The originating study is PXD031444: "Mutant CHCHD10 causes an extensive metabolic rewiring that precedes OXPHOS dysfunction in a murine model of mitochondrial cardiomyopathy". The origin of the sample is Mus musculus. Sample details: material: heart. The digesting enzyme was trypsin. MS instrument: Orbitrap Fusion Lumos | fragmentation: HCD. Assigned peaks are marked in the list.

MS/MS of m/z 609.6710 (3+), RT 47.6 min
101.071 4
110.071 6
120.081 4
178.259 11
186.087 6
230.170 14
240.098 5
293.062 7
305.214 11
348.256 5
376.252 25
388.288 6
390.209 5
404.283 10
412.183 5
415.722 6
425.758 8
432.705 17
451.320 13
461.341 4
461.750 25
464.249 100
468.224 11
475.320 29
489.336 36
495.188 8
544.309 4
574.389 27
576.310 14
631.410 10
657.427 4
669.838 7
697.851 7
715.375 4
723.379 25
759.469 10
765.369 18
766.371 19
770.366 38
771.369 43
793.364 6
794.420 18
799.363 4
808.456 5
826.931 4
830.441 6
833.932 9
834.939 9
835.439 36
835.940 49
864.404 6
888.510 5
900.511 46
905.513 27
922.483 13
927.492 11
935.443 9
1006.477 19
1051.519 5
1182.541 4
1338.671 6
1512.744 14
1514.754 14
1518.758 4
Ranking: unassigned
Measured neutral mass: 1825.991 Da